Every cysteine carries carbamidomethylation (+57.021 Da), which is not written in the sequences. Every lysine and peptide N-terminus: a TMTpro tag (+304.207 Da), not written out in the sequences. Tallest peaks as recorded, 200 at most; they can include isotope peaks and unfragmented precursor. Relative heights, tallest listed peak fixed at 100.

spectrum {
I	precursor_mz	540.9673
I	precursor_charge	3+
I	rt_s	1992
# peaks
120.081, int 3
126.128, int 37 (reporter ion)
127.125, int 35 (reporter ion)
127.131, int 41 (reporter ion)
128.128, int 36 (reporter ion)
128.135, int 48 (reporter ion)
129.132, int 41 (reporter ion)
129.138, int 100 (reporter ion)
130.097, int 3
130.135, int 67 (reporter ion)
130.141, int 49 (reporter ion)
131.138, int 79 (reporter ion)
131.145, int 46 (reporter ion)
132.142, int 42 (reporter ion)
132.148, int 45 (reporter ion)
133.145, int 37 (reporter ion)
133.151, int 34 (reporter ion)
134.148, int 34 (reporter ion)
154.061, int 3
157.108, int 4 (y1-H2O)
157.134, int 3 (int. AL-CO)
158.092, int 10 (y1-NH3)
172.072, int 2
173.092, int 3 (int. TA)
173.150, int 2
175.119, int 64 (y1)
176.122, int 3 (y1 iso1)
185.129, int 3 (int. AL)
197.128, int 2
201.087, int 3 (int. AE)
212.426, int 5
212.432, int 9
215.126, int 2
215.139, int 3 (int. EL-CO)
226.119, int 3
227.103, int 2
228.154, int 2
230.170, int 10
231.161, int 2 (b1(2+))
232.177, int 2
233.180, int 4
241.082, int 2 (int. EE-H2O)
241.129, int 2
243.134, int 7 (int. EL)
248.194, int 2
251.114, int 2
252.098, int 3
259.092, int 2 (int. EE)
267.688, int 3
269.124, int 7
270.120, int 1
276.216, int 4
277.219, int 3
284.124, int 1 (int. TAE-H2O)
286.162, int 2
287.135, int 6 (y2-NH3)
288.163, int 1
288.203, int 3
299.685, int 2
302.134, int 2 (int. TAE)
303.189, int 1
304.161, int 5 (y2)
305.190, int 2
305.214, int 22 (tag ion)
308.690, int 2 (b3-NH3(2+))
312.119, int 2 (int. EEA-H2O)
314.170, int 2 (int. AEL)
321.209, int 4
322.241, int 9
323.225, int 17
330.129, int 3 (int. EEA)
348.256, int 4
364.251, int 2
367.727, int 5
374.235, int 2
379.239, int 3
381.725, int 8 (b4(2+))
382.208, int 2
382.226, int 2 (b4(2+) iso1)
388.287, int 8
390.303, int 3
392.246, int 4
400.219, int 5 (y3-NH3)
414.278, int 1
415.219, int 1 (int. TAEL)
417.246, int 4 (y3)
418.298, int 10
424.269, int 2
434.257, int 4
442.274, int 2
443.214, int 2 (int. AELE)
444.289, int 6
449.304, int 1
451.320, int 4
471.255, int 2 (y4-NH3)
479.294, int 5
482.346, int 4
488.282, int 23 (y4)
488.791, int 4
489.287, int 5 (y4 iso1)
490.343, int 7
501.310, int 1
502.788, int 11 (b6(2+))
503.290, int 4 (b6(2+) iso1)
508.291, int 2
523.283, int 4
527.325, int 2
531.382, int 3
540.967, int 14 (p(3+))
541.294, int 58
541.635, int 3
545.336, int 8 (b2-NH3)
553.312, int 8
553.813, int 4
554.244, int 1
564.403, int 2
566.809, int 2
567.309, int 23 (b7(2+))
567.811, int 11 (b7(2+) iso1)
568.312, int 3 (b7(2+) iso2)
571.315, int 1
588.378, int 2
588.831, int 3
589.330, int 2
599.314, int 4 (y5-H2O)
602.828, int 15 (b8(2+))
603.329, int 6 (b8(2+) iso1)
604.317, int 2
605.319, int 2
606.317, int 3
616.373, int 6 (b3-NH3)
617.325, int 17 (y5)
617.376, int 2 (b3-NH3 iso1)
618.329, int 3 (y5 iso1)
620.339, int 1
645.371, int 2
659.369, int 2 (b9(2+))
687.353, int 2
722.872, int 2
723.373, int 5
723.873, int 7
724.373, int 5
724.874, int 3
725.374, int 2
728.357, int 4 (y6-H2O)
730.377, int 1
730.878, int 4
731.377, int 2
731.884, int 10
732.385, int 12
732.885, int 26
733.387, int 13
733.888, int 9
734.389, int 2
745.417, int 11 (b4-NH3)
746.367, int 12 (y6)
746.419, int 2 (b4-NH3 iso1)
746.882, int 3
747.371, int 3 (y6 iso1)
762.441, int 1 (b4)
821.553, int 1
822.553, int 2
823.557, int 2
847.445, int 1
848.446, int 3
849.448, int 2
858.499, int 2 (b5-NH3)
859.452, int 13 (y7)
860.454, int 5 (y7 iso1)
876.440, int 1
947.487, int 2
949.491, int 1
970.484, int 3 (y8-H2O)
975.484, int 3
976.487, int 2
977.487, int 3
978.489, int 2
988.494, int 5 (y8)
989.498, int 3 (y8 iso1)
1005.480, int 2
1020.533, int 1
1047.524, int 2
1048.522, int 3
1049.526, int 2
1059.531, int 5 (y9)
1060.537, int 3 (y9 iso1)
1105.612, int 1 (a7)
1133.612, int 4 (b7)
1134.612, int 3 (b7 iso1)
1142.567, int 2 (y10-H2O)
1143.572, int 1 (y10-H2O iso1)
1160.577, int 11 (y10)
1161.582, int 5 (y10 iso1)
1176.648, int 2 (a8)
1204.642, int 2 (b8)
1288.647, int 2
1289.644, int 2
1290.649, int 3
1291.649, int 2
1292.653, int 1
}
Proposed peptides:
1. RTAELEEALER (very high, 99%)
Elemental formula: C62[13C]7H118N18[15N]2O24; Theoretical neutral mass: 1619.8803 Da; Precursor mass error: -0.2 ppm; Bonds covered: 10 of 10; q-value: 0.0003; Precursor neutral mass: 1619.880 Da

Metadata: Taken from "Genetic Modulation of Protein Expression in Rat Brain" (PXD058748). This one is from Rattus norvegicus. Recorded for this sample: material: whole brain. The peptides come from proteins digested with trypsin. Which instrument and fragmentation? Orbitrap Fusion and HCD.